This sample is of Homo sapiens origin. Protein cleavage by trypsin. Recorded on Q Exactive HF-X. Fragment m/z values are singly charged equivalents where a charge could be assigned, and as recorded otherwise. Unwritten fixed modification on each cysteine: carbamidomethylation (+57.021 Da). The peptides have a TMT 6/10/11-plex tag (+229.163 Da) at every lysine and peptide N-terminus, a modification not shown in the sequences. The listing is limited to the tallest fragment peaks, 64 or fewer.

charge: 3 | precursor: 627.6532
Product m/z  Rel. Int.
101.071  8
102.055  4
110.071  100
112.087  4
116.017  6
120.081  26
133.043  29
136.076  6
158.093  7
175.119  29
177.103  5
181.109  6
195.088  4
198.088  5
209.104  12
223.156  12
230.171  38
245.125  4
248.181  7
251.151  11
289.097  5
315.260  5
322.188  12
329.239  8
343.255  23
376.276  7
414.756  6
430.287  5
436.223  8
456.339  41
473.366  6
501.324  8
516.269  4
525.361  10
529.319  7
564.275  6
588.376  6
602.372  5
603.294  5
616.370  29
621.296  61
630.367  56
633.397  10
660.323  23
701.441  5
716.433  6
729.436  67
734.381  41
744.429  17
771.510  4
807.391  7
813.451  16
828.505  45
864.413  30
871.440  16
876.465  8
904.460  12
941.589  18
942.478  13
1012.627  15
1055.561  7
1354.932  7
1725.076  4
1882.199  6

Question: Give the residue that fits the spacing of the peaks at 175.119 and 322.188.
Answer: Taking the difference yields 147.069, in agreement with phenylalanine (F), residue mass 147.068.

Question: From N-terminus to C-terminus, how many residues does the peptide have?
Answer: 14 residues long.

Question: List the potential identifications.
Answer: {"LLCQCLGFGSGHFR": "secure, 99%"}

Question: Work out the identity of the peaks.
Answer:
imm(Q) 101.071
imm(H) 110.071
imm(R-NH3) 112.087
imm(F) 120.081
imm(C(cam)) 133.043
y1-NH3 158.093
y1 175.119
tag ion 230.171
a1 315.260
y2 322.188
b1 343.255
b2 456.339
y4 516.269
a3 588.376
b3 616.370
y6 660.323
a4 716.433
b4 744.429
y7 807.391
y8 864.413
a5 876.465
b5 904.460

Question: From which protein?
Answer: Fibronectin (FN1, P02751), residues 2322 to 2335.

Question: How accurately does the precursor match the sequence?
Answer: The computed m/z is 627.6536; the error is therefore -0.6 ppm.